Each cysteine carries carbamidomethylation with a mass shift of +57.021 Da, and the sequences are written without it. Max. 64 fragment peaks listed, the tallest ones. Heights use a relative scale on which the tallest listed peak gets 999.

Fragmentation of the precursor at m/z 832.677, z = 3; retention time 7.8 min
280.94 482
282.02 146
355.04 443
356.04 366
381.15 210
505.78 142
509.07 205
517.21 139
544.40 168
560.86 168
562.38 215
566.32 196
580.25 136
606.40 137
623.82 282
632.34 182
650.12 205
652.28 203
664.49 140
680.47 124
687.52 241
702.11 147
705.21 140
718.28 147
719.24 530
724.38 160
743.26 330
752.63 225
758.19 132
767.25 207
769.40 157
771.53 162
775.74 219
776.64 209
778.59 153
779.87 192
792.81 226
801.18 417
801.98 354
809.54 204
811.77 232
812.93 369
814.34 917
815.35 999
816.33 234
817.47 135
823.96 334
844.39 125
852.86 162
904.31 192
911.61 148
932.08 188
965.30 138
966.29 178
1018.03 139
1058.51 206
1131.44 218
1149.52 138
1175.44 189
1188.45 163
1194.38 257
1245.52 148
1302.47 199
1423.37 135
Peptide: AGDQHGGGGGGGSGAAGGGGGENYDDPHK, probability 0.90
Chemical formula: C98H142N36O42
Intensity explained: 31%
Bonds covered: 8 of 28
Measured neutral mass: 2495.009 Da
Order not shown by the fragments: A1-H5, G7-A15, G20-D26, P27-K29
Interpreted peaks:
  355.04 b4-NH3
  381.15 y3
  509.07 b5
  562.38 b15^2
  566.32 b6 or y10^2
  687.52 y14^2
  719.24 b9-H2O
  814.34 y18-H2O^2
  852.86 b23-H2O^2
  966.29 y23^2
  1058.51 b26^2
  1131.44 y10
  1175.44 b28^2 or y27-H2O^2
  1188.45 y11
  1194.38 b16
  1245.52 y12
  1302.47 y13

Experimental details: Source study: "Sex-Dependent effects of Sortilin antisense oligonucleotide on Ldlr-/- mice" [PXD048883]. Taxon: Mus musculus. Conditions of this sample: material: aortic arch; genotype: Ldlr knockout; medium: high-fat diet; time: 15 weeks of treatment; treatment: control antisense oligonucleotide (ASO-CT). Proteins were subjected to digestion with trypsin. Measured on Orbitrap Fusion Lumos (CID). Fragment tolerance: 0.5 m/z.